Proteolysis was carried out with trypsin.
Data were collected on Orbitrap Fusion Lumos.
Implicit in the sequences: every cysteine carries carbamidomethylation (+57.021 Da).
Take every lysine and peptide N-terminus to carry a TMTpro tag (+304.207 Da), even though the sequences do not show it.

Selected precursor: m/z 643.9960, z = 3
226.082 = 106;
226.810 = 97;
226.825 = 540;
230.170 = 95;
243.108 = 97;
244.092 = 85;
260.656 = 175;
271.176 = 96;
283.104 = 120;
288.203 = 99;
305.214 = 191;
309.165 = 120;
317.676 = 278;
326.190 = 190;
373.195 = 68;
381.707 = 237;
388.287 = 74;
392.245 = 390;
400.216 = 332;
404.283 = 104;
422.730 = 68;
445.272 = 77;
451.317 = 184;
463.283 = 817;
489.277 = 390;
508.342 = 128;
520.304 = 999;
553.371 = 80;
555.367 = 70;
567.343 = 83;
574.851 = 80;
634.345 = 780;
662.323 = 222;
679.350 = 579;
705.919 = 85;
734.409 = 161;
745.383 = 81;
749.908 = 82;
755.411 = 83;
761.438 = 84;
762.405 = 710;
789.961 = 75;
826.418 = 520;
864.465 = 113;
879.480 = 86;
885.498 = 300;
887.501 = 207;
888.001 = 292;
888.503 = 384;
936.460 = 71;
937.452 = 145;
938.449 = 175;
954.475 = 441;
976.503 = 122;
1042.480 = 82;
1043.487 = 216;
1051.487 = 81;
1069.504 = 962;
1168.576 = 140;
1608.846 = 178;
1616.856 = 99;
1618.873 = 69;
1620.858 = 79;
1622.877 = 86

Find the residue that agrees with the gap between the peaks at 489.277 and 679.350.
The spacing of 190.073 matches tryptophan (W) with oxidation to kynurenine, whose residue mass is 190.074.

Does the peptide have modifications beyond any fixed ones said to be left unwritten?
Yes (oxidation to kynurenine on W10).

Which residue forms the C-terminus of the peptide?
R, that is, arginine.

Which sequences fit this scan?
SAGNQVDQFW[Trp->Kynurenin]SNIR
Chance of being right: 0.90

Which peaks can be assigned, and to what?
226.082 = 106 ?;
226.810 = 97 ?;
226.825 = 540 ?;
230.170 = 95 ?;
243.108 = 97 int. NQ;
244.092 = 85 int. DQ;
260.656 = 175 ?;
271.176 = 96 y2-NH3;
283.104 = 120 ?;
288.203 = 99 y2;
305.214 = 191 intact tag;
309.165 = 120 ?;
317.676 = 278 ?;
326.190 = 190 ?;
373.195 = 68 ?;
381.707 = 237 ?;
388.287 = 74 ?;
392.245 = 390 b1;
400.216 = 332 ?;
404.283 = 104 ?;
422.730 = 68 ?;
445.272 = 77 b2-H2O;
451.317 = 184 ?;
463.283 = 817 b2;
489.277 = 390 y4;
508.342 = 128 ?;
520.304 = 999 b3;
553.371 = 80 ?;
555.367 = 70 ?;
567.343 = 83 ?;
574.851 = 80 ?;
634.345 = 780 b4;
662.323 = 222 y5-NH3;
679.350 = 579 y5;
705.919 = 85 ?;
734.409 = 161 a5;
745.383 = 81 b5-NH3;
749.908 = 82 ?;
755.411 = 83 ?;
761.438 = 84 ?;
762.405 = 710 b5;
789.961 = 75 ?;
826.418 = 520 y6;
864.465 = 113 ?;
879.480 = 86 ?;
885.498 = 300 ?;
887.501 = 207 ?;
888.001 = 292 ?;
888.503 = 384 ?;
936.460 = 71 y7-H2O;
937.452 = 145 y7-NH3;
938.449 = 175 ?;
954.475 = 441 y7;
976.503 = 122 b7;
1042.480 = 82 ?;
1043.487 = 216 ?;
1051.487 = 81 y8-H2O;
1069.504 = 962 y8;
1168.576 = 140 y9;
1608.846 = 178 ?;
1616.856 = 99 ?;
1618.873 = 69 ?;
1620.858 = 79 ?;
1622.877 = 86 ?